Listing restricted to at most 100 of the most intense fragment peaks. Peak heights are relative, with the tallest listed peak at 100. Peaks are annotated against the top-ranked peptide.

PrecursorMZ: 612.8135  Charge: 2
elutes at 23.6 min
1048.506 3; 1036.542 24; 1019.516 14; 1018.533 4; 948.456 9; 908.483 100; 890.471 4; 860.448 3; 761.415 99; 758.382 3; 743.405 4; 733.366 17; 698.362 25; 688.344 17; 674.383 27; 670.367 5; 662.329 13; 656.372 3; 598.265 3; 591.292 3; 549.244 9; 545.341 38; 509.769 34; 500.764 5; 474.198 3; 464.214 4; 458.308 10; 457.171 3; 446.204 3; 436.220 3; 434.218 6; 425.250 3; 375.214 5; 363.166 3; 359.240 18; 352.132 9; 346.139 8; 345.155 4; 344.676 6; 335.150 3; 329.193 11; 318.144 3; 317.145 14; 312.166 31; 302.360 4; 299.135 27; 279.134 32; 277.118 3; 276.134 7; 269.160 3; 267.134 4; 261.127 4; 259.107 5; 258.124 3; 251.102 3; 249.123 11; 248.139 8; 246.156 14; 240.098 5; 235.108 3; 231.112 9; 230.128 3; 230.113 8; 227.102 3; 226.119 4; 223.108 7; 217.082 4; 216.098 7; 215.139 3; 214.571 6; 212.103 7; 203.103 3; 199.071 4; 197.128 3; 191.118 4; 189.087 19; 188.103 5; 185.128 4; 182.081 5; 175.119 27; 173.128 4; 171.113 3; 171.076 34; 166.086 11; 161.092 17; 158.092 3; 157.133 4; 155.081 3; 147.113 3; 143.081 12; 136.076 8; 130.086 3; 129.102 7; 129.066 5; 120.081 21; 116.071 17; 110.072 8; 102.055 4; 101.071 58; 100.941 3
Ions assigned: 175.119 -> y1 +R, 246.156 -> y2 +A, 359.240 -> y3 +L, 458.308 -> y4 +V, 545.341 -> y5 +S, 674.383 -> y6 +E, 761.415 -> y7 +S, 908.483 -> y8 +F, 1036.542 -> y9 +Q, 189.087 -> b2 +ST, 317.145 -> b3 +Q, 464.214 -> b4 +F, 158.092 -> y1-NH3, 656.372 -> y6-H2O, 743.405 -> y7-H2O, 890.471 -> y8-H2O, 1018.533 -> y9-H2O, 1019.516 -> y9-NH3, 509.769 -> y9-H2O 2+, 171.076 -> b2-H2O, 299.135 -> b3-H2O, 446.204 -> b4-H2O, 161.092 -> a2, 436.220 -> a4, 157.133 -> internal LA-CO, 185.128 -> internal LA, 199.071 -> internal SE-H2O, 212.103 -> internal TQ-H2O, 217.082 -> internal SE, 230.113 -> internal TQ, 235.108 -> internal FS, 248.139 -> internal QF-CO, 276.134 -> internal QF, 345.155 -> internal QFS-H2O, 363.166 -> internal QFS, 101.071 -> imm. Q, 102.055 -> imm. E, 120.081 -> imm. F
Candidate: STQFSESVLAR
Assignment confidence: 0.99
Chemical formula: C52H85N15O19 | Share of listed intensity explained: 61% | Cleavages seen: 9 of 10 | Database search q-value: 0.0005 | Neutral mass: 1223.612 Da | Stretches of unproven order: S1-T2

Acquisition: Biological source: Legionella pneumophila. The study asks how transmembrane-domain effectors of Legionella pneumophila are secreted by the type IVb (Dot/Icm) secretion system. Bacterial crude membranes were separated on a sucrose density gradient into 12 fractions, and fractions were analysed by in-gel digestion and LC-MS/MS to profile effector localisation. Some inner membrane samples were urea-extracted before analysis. Digestion: trypsin. Mass spectrometer Q Exactive, fragmentation HCD.